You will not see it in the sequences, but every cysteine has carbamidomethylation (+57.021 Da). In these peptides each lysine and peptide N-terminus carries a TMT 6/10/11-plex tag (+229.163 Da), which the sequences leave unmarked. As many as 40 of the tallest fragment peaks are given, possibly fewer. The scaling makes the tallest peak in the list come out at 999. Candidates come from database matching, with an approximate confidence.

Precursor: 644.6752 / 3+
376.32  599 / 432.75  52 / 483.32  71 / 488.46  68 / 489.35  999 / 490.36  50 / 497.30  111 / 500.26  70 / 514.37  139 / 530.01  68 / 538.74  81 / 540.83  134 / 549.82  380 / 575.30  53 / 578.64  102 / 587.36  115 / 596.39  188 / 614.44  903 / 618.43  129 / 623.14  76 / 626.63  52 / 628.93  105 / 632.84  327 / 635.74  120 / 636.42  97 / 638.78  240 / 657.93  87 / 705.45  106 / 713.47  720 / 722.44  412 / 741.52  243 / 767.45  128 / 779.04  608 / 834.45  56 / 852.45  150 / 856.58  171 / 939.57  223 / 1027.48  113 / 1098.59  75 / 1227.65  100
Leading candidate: LYM[+15.9949]NPYAESELK, firm, 99%
Modified residues: oxidation on M3; Calculated monoisotopic mass: 1931.0116 Da; Precursor mass error: -4.0 ppm; Share of listed intensity explained: 72%
Explained peaks: 376.32 y1, 489.35 y2, 618.43 y3, 705.45 y4, 834.45 y5, 767.45 b4, 432.75 b5^2+, 1027.48 b6, 514.37 b6^2+, 1098.59 b7, 549.82 b7^2+, 1227.65 b8, 614.44 b8^2+, 657.93 b9^2+, 722.44 b10^2+, 779.04 b11^2+, 488.46 b2-18, 540.83 b7-18^2+, 713.47 b10-18^2+, 638.78 parent-18^3+, 490.36 y2 13C

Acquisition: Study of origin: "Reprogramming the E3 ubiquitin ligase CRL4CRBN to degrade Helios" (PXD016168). The sample analysed here came from Homo sapiens. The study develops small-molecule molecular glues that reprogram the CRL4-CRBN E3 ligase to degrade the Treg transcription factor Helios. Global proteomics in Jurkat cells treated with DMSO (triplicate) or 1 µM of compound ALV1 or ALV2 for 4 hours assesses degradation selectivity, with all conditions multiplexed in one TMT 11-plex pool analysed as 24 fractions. Conditions of this sample: run type: fraction series; strain: Jurkat; material: cells; health: T-cell acute lymphoblastic leukemia cell line; time: 4 hours; tmt channels: vehicle (DMSO) x3, ALV1 1 µM, ALV2 1 µM; fraction: 22. The digesting enzyme was trypsin. Spectra from Orbitrap Fusion Lumos, fragmentation method CID. Fragment tolerance: 0.5 m/z.